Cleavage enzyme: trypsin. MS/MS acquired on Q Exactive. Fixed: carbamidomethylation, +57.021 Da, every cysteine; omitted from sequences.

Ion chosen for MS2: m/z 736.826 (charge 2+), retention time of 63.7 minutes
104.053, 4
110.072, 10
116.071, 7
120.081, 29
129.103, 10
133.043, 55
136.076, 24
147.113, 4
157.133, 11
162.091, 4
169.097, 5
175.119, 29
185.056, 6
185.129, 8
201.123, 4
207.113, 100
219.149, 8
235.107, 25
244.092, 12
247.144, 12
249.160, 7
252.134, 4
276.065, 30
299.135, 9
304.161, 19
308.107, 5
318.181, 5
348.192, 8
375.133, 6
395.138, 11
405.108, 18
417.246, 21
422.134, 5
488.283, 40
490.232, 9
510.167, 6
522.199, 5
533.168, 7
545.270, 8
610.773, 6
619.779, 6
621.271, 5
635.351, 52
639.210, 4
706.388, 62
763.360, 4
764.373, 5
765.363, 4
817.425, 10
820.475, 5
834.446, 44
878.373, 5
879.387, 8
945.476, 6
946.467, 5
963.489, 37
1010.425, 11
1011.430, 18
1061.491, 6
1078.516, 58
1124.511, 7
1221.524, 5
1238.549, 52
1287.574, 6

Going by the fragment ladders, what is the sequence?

For precursor m/z 736.826 and charge 2+: neutral mass 1471.637 Da.

y ladder, read from the C-terminal end, beginning with water plus a proton (19.018):
y1 175.119: +156.101 = R
y2 304.161: +129.042 = E
y3 417.246: +113.085 = L/I
y4 488.283: +71.037 = A
y5 635.351: +147.068 = F
y6 706.388: +71.037 = A
y7 834.446: +128.058 = Q
y8 963.489: +129.043 = E
y9 1078.516: +115.027 = D
y10 1238.549: +160.033 = C(+57.02)
How far from the last y ion to MH+? 234.10 = a mass that would fit A + Y, or F + S, or H + P

b ladder (N-terminus first), start = proton (1.007):
b2 235.107: +234.100 = a mass that would fit A + Y, or F + S, or H + P
b3 395.138: +160.031 = C(+57.02)
b4 510.167: +115.029 = D
b5 639.210: +129.043 = E

Putting the steps together: [234.100]CDEQAFALER. This is not a full sequence. Read L as L or I.

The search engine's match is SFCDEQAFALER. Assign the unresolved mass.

Gap 234.100 -> SF (234.100)
The whole peptide comes to 1471.640 Da, against 1471.637 measured.

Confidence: confident
What each peak is:
ion	m/z
a2	207.113
y6	706.388
y9	1078.516
immonium C(cam)	133.043
y5	635.351
y10	1238.549
y7	834.446
y4	488.283
y8	963.489
CD internal	276.065
immonium F	120.081
y1	175.119
b2	235.107
y3	417.246
y2	304.161
CDE internal	405.108
b3	395.138
AL-28 internal	157.133
y7-17	817.425
AL internal	185.129
CDEQ internal	533.168
y10(2+)	619.779
y10-18(2+)	610.773
b4	510.167
y8-18	945.476
y9-17	1061.491
y8-17	946.467
y10-17	1221.524
FC internal	308.107
b5	639.210